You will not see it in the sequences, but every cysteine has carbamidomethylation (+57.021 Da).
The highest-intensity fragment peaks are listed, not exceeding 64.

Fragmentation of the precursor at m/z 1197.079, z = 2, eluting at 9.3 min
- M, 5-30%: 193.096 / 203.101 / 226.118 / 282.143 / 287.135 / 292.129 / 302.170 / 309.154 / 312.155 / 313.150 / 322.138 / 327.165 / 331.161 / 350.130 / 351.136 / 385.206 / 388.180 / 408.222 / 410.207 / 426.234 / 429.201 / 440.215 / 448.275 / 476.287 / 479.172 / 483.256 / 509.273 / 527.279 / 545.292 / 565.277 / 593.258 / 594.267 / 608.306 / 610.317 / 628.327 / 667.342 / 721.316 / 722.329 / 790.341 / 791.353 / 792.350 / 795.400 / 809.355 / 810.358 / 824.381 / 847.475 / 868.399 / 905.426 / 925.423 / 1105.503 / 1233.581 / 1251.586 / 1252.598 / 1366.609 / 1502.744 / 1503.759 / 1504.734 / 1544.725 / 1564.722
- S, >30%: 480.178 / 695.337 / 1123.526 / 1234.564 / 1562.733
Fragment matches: internal TT (203.10), b3-H2O (226.12), internal TGQ (287.14), internal SLT (302.17), internal QPT-H2O (309.15), internal PVD (312.16), b4-H2O (313.15), internal QPT (327.17), b4 (331.16), internal TTGQ (388.18), b5-H2O (426.23), internal QPVD (440.22), y4 (448.28), b6-H2O (527.28), b6 (545.29), y5 (608.31), b7-H2O (628.33), y6 (695.34), y7 (824.38), y8 (925.42), y10 (1123.53), y11-H2O (1233.58), y11-NH3 (1234.56), y11 (1251.59), y11 M+1 (1252.60), y12 (1366.61), y14-H2O (1544.73), y14 (1562.73)
Best match: GSVSLTTGQPVDQPTTESCSTLK (99%)
Modifications: only the fixed ones; Molecular formula: C98H165N27O40S; Theoretical neutral mass: 2392.1428 Da; Bonds covered: 11 of 22; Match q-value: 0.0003; Measured neutral mass: 2392.143 Da; Order not shown by the fragments: G1-S4, L5-T6, T7-Q9, P10-V11, P14-T15, S20-K23

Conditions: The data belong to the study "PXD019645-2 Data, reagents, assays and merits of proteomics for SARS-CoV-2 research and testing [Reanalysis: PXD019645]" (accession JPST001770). The sample was digested using trypsin. Measured on Orbitrap Fusion Lumos.